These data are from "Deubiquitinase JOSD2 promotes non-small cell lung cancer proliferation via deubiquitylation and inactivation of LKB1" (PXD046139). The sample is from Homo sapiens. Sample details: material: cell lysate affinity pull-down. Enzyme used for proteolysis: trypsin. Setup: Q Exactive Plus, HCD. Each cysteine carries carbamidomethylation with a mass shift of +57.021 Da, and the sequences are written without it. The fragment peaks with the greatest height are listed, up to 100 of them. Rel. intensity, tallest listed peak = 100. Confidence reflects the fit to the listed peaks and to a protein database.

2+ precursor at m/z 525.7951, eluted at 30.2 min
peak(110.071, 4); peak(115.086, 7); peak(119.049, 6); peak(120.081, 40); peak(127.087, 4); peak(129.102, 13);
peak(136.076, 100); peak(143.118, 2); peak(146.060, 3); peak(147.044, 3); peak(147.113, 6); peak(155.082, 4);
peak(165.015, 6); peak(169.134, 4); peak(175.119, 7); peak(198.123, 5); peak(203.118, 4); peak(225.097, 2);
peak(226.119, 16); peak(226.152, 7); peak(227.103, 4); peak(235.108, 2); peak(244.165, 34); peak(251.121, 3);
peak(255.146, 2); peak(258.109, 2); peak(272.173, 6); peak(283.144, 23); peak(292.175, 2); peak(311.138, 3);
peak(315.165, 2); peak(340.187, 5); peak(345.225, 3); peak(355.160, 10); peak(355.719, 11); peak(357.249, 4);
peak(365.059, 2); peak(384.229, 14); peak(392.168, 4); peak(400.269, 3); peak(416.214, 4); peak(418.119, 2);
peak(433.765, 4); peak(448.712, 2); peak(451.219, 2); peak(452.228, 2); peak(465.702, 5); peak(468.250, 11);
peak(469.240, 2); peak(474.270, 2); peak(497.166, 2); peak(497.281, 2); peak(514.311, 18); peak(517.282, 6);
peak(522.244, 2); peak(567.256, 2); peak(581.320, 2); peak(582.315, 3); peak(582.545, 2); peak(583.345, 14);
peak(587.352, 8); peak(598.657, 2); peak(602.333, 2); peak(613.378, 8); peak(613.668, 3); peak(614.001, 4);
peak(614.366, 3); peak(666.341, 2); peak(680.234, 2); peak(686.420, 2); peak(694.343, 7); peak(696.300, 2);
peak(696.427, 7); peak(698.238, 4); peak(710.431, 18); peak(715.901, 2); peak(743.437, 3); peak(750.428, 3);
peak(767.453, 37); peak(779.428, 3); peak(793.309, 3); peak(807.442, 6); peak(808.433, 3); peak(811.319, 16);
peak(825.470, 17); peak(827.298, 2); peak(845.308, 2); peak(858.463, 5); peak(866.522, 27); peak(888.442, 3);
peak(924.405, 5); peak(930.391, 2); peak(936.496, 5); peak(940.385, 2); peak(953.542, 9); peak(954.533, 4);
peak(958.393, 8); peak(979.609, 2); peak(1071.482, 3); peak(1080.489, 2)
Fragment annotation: y1 (147.113), y2 (244.165), y3 (357.249), y5 (583.345), y5++ (292.175), y6 (696.427), y7 (825.470), b2 (226.119), b3 (355.160), b4 (468.250), b6 (694.343), y1-H2O (129.102), y8-NH3 (936.496), b4-NH3 (451.219), a2 (198.123), a6 (666.341), p-NH3++ (517.282), internal ELP (340.187)
Interpretation: PQELPELPK, very strong
Modified residues: none
Formula: C48H79N11O15
Calculated mass: 1049.5757 Da
Share of listed intensity explained: 23%
Backbone bonds with an ion: 6 of 8
Protein match: Protein SON (SON, P18583)
Residues: 358-366
Organism: Homo sapiens